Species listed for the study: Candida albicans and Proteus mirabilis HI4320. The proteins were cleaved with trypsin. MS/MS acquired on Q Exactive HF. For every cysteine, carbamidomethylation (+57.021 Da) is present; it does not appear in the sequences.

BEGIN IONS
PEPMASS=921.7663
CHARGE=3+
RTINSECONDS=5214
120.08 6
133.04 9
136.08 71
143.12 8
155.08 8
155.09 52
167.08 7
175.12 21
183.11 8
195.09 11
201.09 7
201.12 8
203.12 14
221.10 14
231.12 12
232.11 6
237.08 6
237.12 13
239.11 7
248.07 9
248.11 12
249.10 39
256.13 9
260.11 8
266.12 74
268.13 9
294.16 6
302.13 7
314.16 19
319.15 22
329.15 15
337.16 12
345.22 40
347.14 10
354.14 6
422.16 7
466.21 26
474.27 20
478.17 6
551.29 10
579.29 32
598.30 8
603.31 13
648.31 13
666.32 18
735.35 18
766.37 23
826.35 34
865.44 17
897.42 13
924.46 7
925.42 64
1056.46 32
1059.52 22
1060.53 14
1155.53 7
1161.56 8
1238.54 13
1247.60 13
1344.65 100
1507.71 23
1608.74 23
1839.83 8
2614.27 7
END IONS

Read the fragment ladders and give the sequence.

For the precursor at m/z 921.7663 in charge state 3+, the neutral mass is 2762.277 Da.

With water plus a proton (19.018) as the starting point, the y ladder from the C-terminus reads:
y1 175.12: +156.10 = R
y3 345.22: +170.10 = a mass that would fit A + V, or G + L/I
y4 474.27: +129.05 = E
y5 603.31: +129.04 = E
y6 766.37: +163.06 = Y
y7 865.44: +99.07 = V
y9 1059.52: +194.08 = a mass that would fit G + H
y11 1247.60: +188.08 = a mass that would fit G + M, or S + T
y12 1344.65: +97.05 = P
y13 1507.71: +163.06 = Y
Final y -> MH+: 1255.57 = an unread stretch

b series (read from the N-terminus; start 1.007, a proton):
b2 266.12: +265.11 = a mass that would fit H + Q
b3 337.16: +71.04 = A
b4 466.21: +129.05 = E
b5 579.29: +113.08 = L/I
b6 666.32: +87.03 = S
b7 826.35: +160.03 = C(+57.02)
b8 925.42: +99.07 = V
b9 1056.46: +131.04 = M
b10 1155.53: +99.07 = V

b 1155.53 plus y 1507.71 differs from the neutral mass plus two protons by 101.05 = T

These singly charged ions give only part of the sequence: [gap 265.11]AELSCVMVTYP[gap 188.08][gap 194.08]VYEE[gap 170.10]R. L stands for leucine or isoleucine, which have the same mass.

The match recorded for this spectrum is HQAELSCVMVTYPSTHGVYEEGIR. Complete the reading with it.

- HQ: calculated 265.117, observed 265.11
- ST: calculated 188.080, observed 188.08
- HG: calculated 194.080, observed 194.08
- GI: calculated 170.106, observed 170.10
The peptide's calculated mass is 2762.279 Da.

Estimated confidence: 0.99
Ions assigned:
  1344.65 y12
  266.12 b2
  136.08 Imm-Y
  925.42 b8
  345.22 y3
  249.10 b2-NH3
  826.35 b7
  579.29 b5
  1056.46 b9
  466.21 b4
  1507.71 y13
  766.37 y6
  319.15 b3-H2O
  1059.52 y9
  175.12 y1
  474.27 y4
  666.32 b6
  865.44 y7
  329.15 int(QAE)
  203.12 int(VM-CO)
  221.10 int(TH-H2O)
  897.42 a8
  1247.60 y11
  648.31 b6-H2O
  603.31 y5
  337.16 b3
  248.11 b2-H2O
  231.12 int(VM)
  195.09 int(HG)
  551.29 a5
  347.14 int(SCV)
  133.04 Imm-C(cam)
  248.07 int(SC)
  183.11 int(LS-H2O)
  260.11 int(CV)
  201.12 int(LS)
  1155.53 b10
  239.11 int(TH)
  201.09 int(AE)
  294.16 int(HGV)